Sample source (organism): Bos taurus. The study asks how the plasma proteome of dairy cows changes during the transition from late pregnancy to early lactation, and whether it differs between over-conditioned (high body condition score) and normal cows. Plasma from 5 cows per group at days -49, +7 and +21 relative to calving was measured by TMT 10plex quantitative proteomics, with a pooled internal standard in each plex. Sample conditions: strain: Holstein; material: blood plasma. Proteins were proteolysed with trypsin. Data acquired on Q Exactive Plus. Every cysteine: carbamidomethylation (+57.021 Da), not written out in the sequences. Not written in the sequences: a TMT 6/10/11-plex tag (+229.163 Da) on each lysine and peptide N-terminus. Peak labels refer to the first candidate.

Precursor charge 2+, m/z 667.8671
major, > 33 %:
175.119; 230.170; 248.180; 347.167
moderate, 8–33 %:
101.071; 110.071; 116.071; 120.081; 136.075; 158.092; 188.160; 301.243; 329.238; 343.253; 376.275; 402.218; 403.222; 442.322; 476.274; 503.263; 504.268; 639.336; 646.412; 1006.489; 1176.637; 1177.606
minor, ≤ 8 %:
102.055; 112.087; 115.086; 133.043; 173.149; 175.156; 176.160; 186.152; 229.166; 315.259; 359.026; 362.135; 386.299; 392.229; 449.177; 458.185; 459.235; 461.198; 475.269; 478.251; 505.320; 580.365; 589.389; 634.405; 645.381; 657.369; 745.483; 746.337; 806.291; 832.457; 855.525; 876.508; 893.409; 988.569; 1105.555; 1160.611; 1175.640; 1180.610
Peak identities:
mz,ion
230.170,intact tag
175.119,y1+
347.167,y3+
329.238,b1+
301.243,a1+
120.081,imm F
646.412,b4+
442.322,b2+
158.092,y1-NH3+
1006.489,y9+
101.071,imm Q
988.569,b7+
893.409,y8+
112.087,imm R-NH3
1160.611,b9+
745.483,b5+
589.389,b3+
855.525,b6-H2O+
746.337,y7+
Proposed sequence: VIFGVQDGDR (very strong, 99%)
Calculated monoisotopic mass: 1333.7193 Da | Precursor mass error: +0.3 ppm | Intensity explained: 47% | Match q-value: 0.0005 | Stretches of unproven order: Q6-D7, G8-D9